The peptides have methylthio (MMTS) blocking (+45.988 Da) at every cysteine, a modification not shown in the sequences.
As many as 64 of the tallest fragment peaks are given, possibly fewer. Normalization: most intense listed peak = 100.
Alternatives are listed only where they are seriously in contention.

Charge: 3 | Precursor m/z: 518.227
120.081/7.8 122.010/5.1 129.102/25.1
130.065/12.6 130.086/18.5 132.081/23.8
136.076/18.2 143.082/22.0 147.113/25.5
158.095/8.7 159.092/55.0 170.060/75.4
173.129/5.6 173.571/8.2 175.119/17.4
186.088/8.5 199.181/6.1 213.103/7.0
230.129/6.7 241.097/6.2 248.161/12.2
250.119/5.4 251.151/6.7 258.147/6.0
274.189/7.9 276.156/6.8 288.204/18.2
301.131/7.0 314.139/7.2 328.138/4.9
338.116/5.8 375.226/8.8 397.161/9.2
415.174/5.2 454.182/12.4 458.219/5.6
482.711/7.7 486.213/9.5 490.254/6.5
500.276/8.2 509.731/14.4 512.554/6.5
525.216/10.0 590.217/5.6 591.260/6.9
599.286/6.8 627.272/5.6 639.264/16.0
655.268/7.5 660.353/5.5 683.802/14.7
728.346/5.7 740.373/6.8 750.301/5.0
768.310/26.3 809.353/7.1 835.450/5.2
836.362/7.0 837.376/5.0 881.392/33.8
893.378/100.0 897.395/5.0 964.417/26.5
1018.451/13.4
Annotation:
147.113 y1 +K
248.161 y2 +T
397.161 y3 +C
454.182 y4 +G
525.216 y5 +A
639.264 y6 +N
768.310 y7 +E
881.392 y8 +L
1018.451 y9 +H
509.731 y9²⁺
591.260 y10²⁺ +Y
683.802 y12²⁺ +AN
129.102 y1-H2O
130.086 y1-NH3
750.301 y7-H2O
655.268 b5-NH3
328.138 b5-NH3²⁺
897.395 b7-NH3
230.129 a2
512.554 p-NH3³⁺
415.174 internal-NYH
486.213 internal-ANYH
136.076 imm(Y)
159.092 imm(W)
Peptide call: WANYHLENAGCTK
Confidence in the match: 99%
Mods: only the fixed ones | Matched intensity: 42% | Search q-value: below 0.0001 | Species: Mus musculus | Neutral mass: 1551.659 Da

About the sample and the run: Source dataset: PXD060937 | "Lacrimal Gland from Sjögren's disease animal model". Species: Mus musculus. Lacrimal glands lysed in 8 M urea buffer, sonicated; 200 µg protein digested with trypsin/Lys-C on S-Trap; nanoLC (C18, 120 min gradient) on Orbitrap Fusion, DDA top-20 HCD, label-free quantitation. The sample: material: lacrimal gland; strain: NOR/LtJ (NOD-derived); health: Sjögren's disease model (dry eye); time: 38 weeks of age; extract: urea lysate, S-Trap tryptic digest. The digest was prepared with trypsin. Run on Orbitrap Fusion ETD, fragmented with HCD.